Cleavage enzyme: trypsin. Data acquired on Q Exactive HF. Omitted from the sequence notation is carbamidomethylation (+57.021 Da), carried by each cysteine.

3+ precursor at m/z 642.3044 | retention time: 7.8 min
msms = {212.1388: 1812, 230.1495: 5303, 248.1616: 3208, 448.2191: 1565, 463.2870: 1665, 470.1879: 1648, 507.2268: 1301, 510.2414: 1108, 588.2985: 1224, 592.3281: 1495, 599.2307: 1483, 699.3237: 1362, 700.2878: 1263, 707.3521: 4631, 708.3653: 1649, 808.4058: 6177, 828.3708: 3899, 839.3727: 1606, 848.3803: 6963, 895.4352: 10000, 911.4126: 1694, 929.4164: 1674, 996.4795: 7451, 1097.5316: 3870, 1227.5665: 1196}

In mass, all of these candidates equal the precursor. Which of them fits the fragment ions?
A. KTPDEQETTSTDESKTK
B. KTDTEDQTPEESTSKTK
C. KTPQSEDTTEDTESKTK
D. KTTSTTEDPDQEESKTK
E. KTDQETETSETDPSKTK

KTPDEQETTSTDESKTK, listed as A. Totals of matched b and y ions: 15 for A, 5 for B, 7 for C, 6 for D and 5 for E.

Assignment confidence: 99%
Fragment assignments:
ion	m/z
b(2)-H2O	212.1388
b(2)	230.1495
y(2)	248.1616
y(8)++	448.2191
y(4)	463.2870
int PDEQ	470.1879
b(9)-NH3++	507.2268
y(5)	592.3281
int PDEQE	599.2307
b(6)	699.3237
y(6)	707.3521
y(7)	808.4058
b(7)	828.3708
b(15)++	839.3727
y(15)++	848.3803
y(8)	895.4352
b(8)-H2O	911.4126
b(8)	929.4164
y(9)	996.4795
y(10)	1097.5316